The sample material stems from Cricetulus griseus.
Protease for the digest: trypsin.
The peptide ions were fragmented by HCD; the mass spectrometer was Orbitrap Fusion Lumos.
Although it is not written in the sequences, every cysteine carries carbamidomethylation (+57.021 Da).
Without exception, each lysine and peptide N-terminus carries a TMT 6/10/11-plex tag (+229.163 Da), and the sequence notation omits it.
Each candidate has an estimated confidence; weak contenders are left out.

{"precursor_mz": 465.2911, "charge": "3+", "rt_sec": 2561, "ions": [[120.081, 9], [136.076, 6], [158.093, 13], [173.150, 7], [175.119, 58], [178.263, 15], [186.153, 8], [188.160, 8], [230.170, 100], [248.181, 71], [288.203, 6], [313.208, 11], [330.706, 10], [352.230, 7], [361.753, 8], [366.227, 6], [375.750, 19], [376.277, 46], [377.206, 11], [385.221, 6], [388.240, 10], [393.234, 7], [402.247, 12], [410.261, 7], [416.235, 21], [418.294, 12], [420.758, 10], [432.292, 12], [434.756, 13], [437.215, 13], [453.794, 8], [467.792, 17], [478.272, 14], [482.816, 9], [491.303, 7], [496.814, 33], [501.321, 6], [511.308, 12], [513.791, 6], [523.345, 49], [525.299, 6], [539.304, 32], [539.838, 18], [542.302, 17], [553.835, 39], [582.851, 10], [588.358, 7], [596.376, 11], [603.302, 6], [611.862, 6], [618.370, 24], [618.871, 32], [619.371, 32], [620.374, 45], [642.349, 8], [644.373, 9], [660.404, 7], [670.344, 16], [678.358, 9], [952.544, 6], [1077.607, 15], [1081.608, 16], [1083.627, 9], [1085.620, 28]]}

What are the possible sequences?
YKIENIR
Confidence: 0.99

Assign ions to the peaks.
230.170 [tag ion], 175.119 [y1], 553.835 [b5^2], 496.814 [b4^2], 375.750 [b2^2], 158.093 [y1-NH3], 402.247 [y3], 432.292 [b3^2], 644.373 [y5], 393.234 [b1], 136.076 [Imm-Y], 385.221 [y3-NH3], 288.203 [y2], 501.321 [y6^2]

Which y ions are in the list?
y1, y2, y3, y5 and y6.